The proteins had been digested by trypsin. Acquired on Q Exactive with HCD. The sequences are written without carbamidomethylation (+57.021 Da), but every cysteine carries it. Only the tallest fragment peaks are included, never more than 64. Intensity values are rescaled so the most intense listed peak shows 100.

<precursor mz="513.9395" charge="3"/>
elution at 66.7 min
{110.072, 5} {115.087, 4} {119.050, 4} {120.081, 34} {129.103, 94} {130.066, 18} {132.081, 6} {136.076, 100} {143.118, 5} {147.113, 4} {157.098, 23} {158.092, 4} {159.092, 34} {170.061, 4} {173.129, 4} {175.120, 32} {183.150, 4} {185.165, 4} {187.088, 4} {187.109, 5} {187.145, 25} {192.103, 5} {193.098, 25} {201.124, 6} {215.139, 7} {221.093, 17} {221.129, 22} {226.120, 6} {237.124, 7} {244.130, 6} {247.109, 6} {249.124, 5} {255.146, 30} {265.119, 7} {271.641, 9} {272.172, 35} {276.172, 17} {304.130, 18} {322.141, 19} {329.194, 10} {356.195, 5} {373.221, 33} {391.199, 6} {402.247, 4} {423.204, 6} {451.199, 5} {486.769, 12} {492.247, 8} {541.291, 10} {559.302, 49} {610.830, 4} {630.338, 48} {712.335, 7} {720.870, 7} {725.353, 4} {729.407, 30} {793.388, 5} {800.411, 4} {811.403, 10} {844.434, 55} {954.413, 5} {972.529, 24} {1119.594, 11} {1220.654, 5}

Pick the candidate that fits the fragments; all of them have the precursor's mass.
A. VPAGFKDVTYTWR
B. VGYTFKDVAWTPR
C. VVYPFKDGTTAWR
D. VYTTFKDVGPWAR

B, namely VGYTFKDVAWTPR.

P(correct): 0.99
Fragment assignments: 136.076 (imm(Y)), 129.103 (a2), 844.434 (y7), 559.302 (y4), 630.338 (y5), 272.172 (y2), 159.092 (imm(W)), 120.081 (imm(F)), 373.221 (y3), 175.120 (y1), 729.407 (y6), 255.146 (y2-NH3), 193.098 (GY-CO internal), 972.529 (y8), 157.098 (b2), 221.129 (TF-CO internal), 322.141 (GYT internal), 304.130 (GYT-H2O internal), 221.093 (GY internal), 276.172 (FK internal), 486.769 (y8 2+), 1119.594 (y9), 811.403 (b7), 541.291 (y4-H2O), 271.641 (y4-NH3 2+), 492.247 (TFKD internal), 237.124 (YT-CO internal), 265.119 (YT internal), 720.870 (y12 2+), 247.109 (YT-H2O internal), 391.199 (FKD internal), 244.130 (KD internal), 249.124 (TF internal), 356.195 (y3-NH3), 793.388 (b7-H2O), 1220.654 (y10), 158.092 (y1-NH3), 610.830 (y10 2+)